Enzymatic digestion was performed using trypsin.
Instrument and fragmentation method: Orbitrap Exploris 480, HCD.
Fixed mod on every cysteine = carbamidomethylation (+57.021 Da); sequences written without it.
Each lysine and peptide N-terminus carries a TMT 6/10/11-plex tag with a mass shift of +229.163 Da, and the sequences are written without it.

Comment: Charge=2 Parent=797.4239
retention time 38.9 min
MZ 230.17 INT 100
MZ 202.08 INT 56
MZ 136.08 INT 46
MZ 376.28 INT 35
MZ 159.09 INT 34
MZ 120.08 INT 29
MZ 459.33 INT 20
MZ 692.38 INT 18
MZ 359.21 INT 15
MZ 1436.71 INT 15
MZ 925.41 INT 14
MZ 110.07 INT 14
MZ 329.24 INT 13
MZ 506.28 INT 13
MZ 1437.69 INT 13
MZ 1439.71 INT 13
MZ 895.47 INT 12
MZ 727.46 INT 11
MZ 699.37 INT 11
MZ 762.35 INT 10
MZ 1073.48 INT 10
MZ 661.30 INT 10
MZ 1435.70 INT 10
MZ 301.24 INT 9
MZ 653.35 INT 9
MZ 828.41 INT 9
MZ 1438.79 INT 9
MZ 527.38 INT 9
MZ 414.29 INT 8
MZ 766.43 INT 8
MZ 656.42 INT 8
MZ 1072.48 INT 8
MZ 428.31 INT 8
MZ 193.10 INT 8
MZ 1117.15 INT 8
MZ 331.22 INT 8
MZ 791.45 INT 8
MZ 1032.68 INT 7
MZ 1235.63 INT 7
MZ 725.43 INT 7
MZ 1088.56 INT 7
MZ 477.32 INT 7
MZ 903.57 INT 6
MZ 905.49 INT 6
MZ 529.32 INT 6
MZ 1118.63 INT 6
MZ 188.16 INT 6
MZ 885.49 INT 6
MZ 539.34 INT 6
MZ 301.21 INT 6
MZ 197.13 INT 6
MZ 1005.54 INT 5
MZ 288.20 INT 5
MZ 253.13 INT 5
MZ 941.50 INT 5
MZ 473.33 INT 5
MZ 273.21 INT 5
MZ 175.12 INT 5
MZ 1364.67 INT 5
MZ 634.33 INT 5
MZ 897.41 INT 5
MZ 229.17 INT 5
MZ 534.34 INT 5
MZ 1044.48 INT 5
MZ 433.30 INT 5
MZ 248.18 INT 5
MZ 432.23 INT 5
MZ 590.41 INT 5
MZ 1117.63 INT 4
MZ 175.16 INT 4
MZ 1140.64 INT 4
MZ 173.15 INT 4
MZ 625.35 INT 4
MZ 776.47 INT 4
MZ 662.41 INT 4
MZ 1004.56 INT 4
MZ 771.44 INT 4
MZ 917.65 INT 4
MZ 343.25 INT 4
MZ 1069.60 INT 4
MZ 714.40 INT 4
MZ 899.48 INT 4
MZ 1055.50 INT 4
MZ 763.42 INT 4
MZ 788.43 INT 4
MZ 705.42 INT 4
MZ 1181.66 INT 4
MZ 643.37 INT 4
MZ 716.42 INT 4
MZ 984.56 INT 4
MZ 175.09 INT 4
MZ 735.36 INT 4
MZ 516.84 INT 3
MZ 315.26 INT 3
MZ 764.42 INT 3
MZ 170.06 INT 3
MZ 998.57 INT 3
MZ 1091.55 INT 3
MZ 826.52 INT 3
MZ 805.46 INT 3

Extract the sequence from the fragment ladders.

Since the precursor at m/z 797.4239 has charge 2+, its neutral mass is 1592.833 Da.

y series, C-terminal end first, starting from the mass of water plus a proton (19.018):
y1 376.28: +357.26 = K(+229.16)
y2 539.34: +163.06 = Y
y3 699.37: +160.03 = C(+57.02)
y4 828.41: +129.04 = E
y5 941.50: +113.09 = L/I
y6 1088.56: +147.06 = F
y7 1235.63: +147.07 = F
Between the last y ion and the whole peptide (MH+): 358.21 = E with the terminal +229.16

b ladder from the N-terminus, baseline proton = 1.007:
b1 359.21: +358.20 = E with the terminal +229.16
b2 506.28: +147.07 = F
b3 653.35: +147.07 = F
b4 766.43: +113.08 = L/I
b5 895.47: +129.04 = E
b6 1055.50: +160.03 = C(+57.02)
MH+ - H2O - last b ion: 520.33 = a gap that may be K(+229.16) + Y (this step gives no order)

Peptide matched to the spectrum: EFFLECYK, computed mass 1592.831 Da. Caveat: nothing in these steps tells L from I.

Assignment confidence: confident, 99%
Annotated peaks: 230.17 -> whole tag, 136.08 -> imm(Y), 376.28 -> y1, 120.08 -> imm(F), 359.21 -> b1, 506.28 -> b2, 895.47 -> b5, 699.37 -> y3, 653.35 -> b3, 828.41 -> y4, 766.43 -> b4, 331.22 -> a1, 1235.63 -> y7, 1088.56 -> y6, 539.34 -> y2, 941.50 -> y5, 625.35 -> a3, 1055.50 -> b6